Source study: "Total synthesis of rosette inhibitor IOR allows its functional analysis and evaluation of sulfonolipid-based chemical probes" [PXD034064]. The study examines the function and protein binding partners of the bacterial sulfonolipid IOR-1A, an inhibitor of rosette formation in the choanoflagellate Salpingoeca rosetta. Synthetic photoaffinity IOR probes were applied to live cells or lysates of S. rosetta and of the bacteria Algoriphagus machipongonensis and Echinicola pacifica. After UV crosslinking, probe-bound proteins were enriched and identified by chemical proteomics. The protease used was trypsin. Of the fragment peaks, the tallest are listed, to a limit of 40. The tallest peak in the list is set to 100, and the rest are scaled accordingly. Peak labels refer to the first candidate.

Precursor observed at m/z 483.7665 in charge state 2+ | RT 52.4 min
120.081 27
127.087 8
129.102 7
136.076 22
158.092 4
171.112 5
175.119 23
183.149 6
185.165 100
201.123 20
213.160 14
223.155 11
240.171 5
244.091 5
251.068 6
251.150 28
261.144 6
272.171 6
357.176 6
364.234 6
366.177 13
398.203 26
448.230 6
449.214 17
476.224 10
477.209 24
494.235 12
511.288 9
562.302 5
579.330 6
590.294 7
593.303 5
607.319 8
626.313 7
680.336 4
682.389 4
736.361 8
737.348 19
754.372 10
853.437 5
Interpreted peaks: 185.165 is a2+; 213.160 is b2+; 261.144 is y2+; 357.176 is int. QDL; 364.234 is int. LHL; 366.177 is int. DLH; 398.203 is y3+; 494.235 is int. QDLH; 511.288 is y4+; 626.313 is y5+; 736.361 is y6-H2O+; 737.348 is y6-NH3+; 754.372 is y6+; 853.437 is y7+
Possible peptides: {"LVQDLHLE": 0.99}
PTMs: none
Molecular formula: C43H71N11O14
Monoisotopic mass: 965.5182 Da
Matched intensity: 46%
From protein: PX domain-containing protein (PTSG_02134, F2U1B0)
Protein positions: 501-508
Protein's organism: Salpingoeca rosetta